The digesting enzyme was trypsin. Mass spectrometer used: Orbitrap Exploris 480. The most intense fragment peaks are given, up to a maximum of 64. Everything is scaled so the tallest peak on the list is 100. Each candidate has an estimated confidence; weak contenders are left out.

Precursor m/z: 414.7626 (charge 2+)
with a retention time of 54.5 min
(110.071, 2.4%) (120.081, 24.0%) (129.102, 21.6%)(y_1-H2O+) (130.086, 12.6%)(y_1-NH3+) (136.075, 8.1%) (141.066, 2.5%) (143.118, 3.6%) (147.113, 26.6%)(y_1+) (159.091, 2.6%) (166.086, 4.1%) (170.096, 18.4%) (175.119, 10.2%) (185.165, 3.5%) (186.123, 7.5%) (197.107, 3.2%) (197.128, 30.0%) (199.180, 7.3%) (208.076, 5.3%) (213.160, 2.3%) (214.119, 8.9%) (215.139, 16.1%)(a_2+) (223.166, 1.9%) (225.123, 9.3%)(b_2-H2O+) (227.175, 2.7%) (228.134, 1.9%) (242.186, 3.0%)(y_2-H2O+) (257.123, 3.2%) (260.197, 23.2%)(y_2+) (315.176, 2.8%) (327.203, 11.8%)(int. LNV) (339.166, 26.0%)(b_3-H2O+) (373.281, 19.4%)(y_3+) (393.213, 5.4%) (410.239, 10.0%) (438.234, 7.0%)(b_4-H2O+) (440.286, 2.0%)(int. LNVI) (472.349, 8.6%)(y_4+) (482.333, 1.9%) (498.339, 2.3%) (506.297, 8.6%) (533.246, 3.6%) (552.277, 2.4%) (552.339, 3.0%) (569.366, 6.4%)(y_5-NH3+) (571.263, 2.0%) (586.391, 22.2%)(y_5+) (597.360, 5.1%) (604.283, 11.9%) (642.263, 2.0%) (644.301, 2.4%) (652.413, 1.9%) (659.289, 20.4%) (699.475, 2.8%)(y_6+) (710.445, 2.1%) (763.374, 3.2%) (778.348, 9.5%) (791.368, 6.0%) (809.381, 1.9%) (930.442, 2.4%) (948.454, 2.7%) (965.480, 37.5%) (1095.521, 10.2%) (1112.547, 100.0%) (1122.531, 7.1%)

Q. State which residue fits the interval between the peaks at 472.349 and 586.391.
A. The distance between the peaks is 114.042, which fits the residue mass of asparagine (N), 114.043.

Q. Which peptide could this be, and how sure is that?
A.
1. ELNVIIK [almost certain]